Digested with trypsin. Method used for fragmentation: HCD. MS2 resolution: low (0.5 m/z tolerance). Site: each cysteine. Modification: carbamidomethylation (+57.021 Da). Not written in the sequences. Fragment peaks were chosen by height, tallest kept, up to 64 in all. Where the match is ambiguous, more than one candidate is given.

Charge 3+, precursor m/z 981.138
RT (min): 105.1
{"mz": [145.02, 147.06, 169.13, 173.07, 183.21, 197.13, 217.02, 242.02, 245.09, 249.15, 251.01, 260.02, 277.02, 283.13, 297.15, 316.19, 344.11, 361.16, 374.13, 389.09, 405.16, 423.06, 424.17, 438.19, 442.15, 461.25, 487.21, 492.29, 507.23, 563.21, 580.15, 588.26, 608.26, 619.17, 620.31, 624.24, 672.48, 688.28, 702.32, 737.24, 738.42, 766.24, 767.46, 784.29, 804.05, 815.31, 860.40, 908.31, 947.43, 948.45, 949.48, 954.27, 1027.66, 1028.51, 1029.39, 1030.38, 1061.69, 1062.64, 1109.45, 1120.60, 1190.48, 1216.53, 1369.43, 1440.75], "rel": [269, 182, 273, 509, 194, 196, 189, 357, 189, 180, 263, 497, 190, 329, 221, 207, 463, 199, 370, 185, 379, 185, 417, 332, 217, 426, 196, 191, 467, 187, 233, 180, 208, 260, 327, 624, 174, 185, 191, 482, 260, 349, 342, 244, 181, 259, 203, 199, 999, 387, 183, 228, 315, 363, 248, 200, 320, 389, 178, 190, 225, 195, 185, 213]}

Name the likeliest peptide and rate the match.
(carb)-ESYPVFYLFQDGDFENPILYSGAVK
Assignment confidence: 0.90
Next best: n/a

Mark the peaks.
147.06,y1 +K
374.13,y4 +GAV
461.25,y5 +S
624.24,y6 +Y
737.24,y7 +L
947.43,y9 +PI
1061.69,y10 +N
1190.48,y11 +E
173.07,b1 +(carb)-E
260.02,b2 +S
423.06,b3 +Y
619.17,b5 +PV
766.24,b6 +F
804.05,y15-H2O++
242.02,b2-H2O
145.02,a1
738.42,y7 M+1
948.45,y9 M+1

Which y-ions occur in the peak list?
y1, y4, y5, y6, y7, y9, y10 and y11.

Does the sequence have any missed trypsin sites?
Count: 0.

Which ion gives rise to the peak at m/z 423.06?
m/z 423.06 is assigned as b3, that is, the first 3 residues (ESY), charge 1+.